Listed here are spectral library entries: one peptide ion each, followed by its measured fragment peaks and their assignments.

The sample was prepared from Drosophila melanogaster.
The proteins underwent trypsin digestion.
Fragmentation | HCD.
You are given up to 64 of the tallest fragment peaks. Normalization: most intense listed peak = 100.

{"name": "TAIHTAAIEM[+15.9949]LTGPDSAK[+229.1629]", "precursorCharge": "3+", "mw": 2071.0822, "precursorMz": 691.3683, "ms2": [[110.0716, 62, "imm(H)"], [120.0810, 18], [136.0761, 11], [145.0975, 13, "a2"], [155.0821, 17, "b2-H2O"], [173.0924, 20, "b2"], [175.1193, 12], [185.0923, 13, "internal-PD-CO"], [195.0769, 6], [196.0610, 8], [197.1292, 8, "internal-LT-H2O"], [213.0875, 37, "internal-PD"], [215.1396, 6, "internal-LT"], [221.1039, 7, "internal-HT-H2O"], [227.8585, 8], [230.1705, 39, "intact tag"], [233.1322, 5], [239.1146, 15, "internal-HT"], [244.1295, 5, "internal-TAA"], [251.1508, 7, "internal-IH"], [259.0756, 17, "internal-EM[+15.9949]-H2O"], [270.1092, 13, "internal-GPD"], [277.0862, 23, "internal-EM[+15.9949]"], [300.1195, 6, "internal-PDS"], [364.7123, 6, "y5-H2O^2"], [373.7170, 22, "y5^2"], [376.2274, 8], [376.2768, 65, "y1"], [381.1884, 13, "internal-HTAA"], [393.2224, 6, "y6-H2O^2"], [395.2411, 11, "a4"], [402.2280, 5, "y6^2"], [423.2359, 25, "b4"], [445.2617, 6], [447.3145, 61, "y2"], [466.2782, 8], [476.2635, 7], [494.2733, 11], [506.2743, 11, "b5-H2O"], [524.2837, 23, "b5"], [534.3470, 100, "y3"], [544.3336, 13], [567.3265, 5, "a6"], [577.3112, 27, "b6-H2O"], [595.3220, 31, "b6"], [623.3165, 8], [631.3632, 18, "y4-H2O"], [638.3655, 6, "a7"], [648.3467, 22, "b7-H2O"], [649.3743, 61, "y4"], [666.3584, 79, "b7"], [728.4179, 8, "y5-H2O"], [746.4272, 73, "y5"], [751.4486, 7, "a8"], [761.4347, 13, "b8-H2O"], [779.4429, 45, "b8"], [803.4491, 76, "y6"], [886.4890, 7, "y7-H2O"], [890.4763, 6, "b9-H2O"], [904.4957, 28, "y7"], [908.4861, 50, "b9"], [991.5219, 8, "b10-CH4SO"], [1055.5209, 16, "b10"], [1224.6343, 7]]}
Estimated probability: 99%

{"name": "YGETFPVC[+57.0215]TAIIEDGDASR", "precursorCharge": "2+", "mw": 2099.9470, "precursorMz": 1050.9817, "ms2": [[120.0811, 29, "imm(F)"], [133.0434, 7, "imm(C(cam))"], [136.0760, 69, "imm(Y)"], [158.0929, 9, "y1-NH3"], [159.0767, 8, "internal-AS"], [169.1339, 34, "internal-PV-CO"], [175.1193, 42, "y1"], [185.0926, 7], [187.0718, 16, "internal-GE"], [193.0974, 7, "a2"], [195.0771, 7], [197.1289, 25, "internal-PV"], [213.0872, 19, "internal-ET-H2O"], [221.0925, 39, "b2"], [221.1290, 12, "internal-TF-CO"], [227.8593, 10], [230.1708, 14], [231.0983, 11, "internal-ET"], [244.0930, 7, "internal-GDA"], [245.0776, 13, "internal-ED"], [245.1274, 9, "y2-NH3"], [249.1239, 11, "internal-TF"], [261.1241, 7], [262.1516, 7, "y2"], [270.1090, 36, "internal-GET-H2O"], [283.1439, 14], [288.1195, 20, "internal-GET"], [311.1397, 7], [323.1403, 14], [329.1647, 8], [333.1234, 10, "internal-C[+57.0215]TA"], [333.1891, 73, "y3"], [350.1353, 22, "b3"], [357.1600, 23, "internal-PVC[+57.0215]"], [359.2147, 9], [389.1835, 9], [417.1779, 8], [433.1734, 19, "b4-H2O"], [435.2732, 8], [440.1974, 7], [452.1825, 16], [458.2078, 9, "internal-PVC[+57.0215]T"], [505.2380, 96, "y5"], [511.2358, 15], [529.2452, 19, "internal-PVC[+57.0215]TA"], [535.2210, 8], [573.3107, 13], [620.2643, 17, "y6"], [642.3299, 9, "internal-PVC[+57.0215]TAI"], [720.3786, 7], [749.3074, 20, "y7"], [862.3937, 24, "y8"], [975.4760, 15, "y9"], [976.4811, 17, "y9 13C"], [1046.5131, 19, "y10"], [1147.5624, 18, "y11"], [1307.5961, 25, "y12"], [1308.5941, 28, "y12 13C"], [1406.6605, 11, "y13"], [1407.6630, 12, "y13 13C"], [1486.6975, 11, "y14-NH3"], [1503.7141, 40, "y14"], [1504.7174, 100], [1651.7885, 7]]}
Estimated probability: 99%

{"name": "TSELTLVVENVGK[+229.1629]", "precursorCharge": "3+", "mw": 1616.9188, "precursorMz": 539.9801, "ms2": [[102.0554, 21, "imm(E)"], [106.1169, 6], [106.1186, 6], [120.0811, 9], [120.7385, 9], [138.6017, 8], [160.7473, 8], [161.0921, 9, "a2"], [167.0814, 4], [171.0766, 14, "b2-H2O"], [171.1494, 6], [175.1191, 6], [185.1653, 5], [186.1240, 6], [187.1442, 14], [188.6532, 4], [189.0872, 16, "b2"], [197.1286, 9], [199.0715, 6], [199.1443, 4], [201.1235, 15], [213.1597, 5], [215.1391, 23], [217.0818, 8], [224.5164, 6], [225.1236, 4], [226.0823, 10], [229.1184, 10], [230.1702, 33, "intact tag"], [243.1342, 9], [244.0929, 6], [248.1808, 5], [256.4436, 5], [271.6619, 6], [282.1083, 5], [299.0623, 4], [300.1192, 16, "b3-H2O"], [301.0584, 7], [301.9718, 15], [308.1607, 7], [310.2129, 5], [318.1300, 7, "b3"], [326.1711, 9], [330.1655, 5, "internal-SEL"], [343.1612, 6, "internal-VEN"], [367.1974, 5], [376.2754, 22, "y1"], [377.2378, 5], [386.1910, 5], [395.1914, 4], [401.1662, 5], [413.2027, 9, "b4-H2O"], [431.2134, 5, "b4"], [433.2971, 100, "y2"], [439.2560, 5], [478.2301, 4], [496.2391, 7], [514.2504, 6, "b5-H2O"], [532.3658, 13, "y3"], [542.3490, 7], [627.3344, 7, "b6-H2O"], [646.4081, 10, "y4"], [758.4256, 7, "y5-NH3"], [1100.7148, 4]]}
Estimated probability: 99%

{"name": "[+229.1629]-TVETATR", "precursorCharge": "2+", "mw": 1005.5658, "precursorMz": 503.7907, "ms2": [[101.0714, 11], [102.0554, 12, "imm(E)"], [106.1156, 6], [106.1181, 7], [112.0873, 13, "imm(R-NH3)"], [115.0869, 15], [116.0709, 19], [120.7398, 9], [138.6027, 9], [144.0658, 5], [144.0771, 7], [158.0925, 39, "y1-NH3"], [160.7481, 7], [173.0922, 20], [173.1287, 6], [173.1498, 6], [175.1191, 73, "y1"], [176.1597, 14], [186.1531, 5], [188.1597, 13], [188.6532, 6], [198.0875, 5], [201.1234, 6], [211.7094, 15], [211.7200, 11], [211.7283, 31], [211.7341, 25], [213.0873, 9], [214.1553, 7], [229.1182, 11], [230.1704, 100, "intact tag"], [230.1766, 13], [232.1405, 6], [241.1295, 7], [259.1401, 21, "y2-NH3"], [271.6596, 6], [276.1666, 8, "y2"], [284.1242, 8], [303.2227, 11, "a1"], [312.1552, 9, "internal-VET-H2O"], [330.1661, 7, "internal-VET"], [330.1767, 9, "y3-NH3"], [331.2174, 33, "b1"], [347.2037, 7, "y3"], [376.2753, 10], [402.2914, 7, "a2"], [404.2248, 8], [430.2862, 22, "b2"], [448.2515, 19, "y4"], [459.2405, 16], [490.3187, 18], [531.3337, 11, "a3"], [559.3289, 44, "b3"], [574.2685, 17], [577.2933, 10, "y5"], [587.3721, 7], [616.3499, 13], [632.3815, 12, "a4"], [642.3674, 12, "b4-H2O"], [660.3769, 29, "b4"], [676.3629, 12, "y6"], [777.4091, 7], [848.3771, 5], [848.4476, 23]]}
Estimated probability: 99%